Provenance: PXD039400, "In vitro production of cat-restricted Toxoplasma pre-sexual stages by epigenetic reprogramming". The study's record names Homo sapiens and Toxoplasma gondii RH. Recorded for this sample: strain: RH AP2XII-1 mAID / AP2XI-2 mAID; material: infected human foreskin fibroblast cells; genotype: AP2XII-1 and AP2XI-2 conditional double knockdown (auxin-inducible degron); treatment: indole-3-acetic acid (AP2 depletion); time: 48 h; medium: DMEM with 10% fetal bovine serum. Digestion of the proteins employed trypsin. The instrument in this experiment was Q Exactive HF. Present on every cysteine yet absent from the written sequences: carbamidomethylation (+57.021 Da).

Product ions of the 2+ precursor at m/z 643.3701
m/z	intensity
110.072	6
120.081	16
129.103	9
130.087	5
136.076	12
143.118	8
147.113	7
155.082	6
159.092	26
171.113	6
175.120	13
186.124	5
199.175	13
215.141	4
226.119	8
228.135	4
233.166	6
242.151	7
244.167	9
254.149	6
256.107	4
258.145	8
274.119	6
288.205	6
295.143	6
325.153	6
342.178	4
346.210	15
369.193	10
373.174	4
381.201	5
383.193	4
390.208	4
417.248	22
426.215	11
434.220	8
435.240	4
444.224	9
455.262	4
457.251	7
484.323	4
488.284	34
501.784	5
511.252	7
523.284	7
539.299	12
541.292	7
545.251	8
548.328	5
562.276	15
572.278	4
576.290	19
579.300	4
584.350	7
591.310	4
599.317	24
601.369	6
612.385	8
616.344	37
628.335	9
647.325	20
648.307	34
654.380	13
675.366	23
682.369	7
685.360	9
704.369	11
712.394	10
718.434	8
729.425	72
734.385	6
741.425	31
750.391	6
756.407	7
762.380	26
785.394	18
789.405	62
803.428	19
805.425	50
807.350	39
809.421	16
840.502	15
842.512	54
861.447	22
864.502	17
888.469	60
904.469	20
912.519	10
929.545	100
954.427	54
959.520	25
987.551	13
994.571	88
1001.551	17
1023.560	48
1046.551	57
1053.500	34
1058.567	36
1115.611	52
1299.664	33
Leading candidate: AVWSLLQAAAQK
Confidence in the match: high, 99%
Formula: C59H96N16O16
Neutral mass: 1284.726 Da
Order not shown by the fragments: A1-V2, A10-Q11
Interpreted peaks:
- 147.113: y1
- 346.210: y3
- 417.248: y4
- 488.284: y5
- 616.344: y6
- 729.425: y7
- 842.512: y8
- 929.545: y9
- 171.113: b2
- 444.224: b4
- 129.103: y1-H2O
- 130.087: y1-NH3
- 258.145: y2-NH3
- 599.317: y6-NH3
- 912.519: y9-NH3
- 426.215: b4-H2O
- 539.299: b5-H2O
- 143.118: a2
- 342.178: internal QAAA
- 159.092: imm(W)
Likely also present: LLGPVEQILM[+15.9949]R, charge 2, m/z 642.87; its peaks: y1 175.120, y3 435.240, y4 548.328, y6 805.425, y8 1001.551, y9 1058.567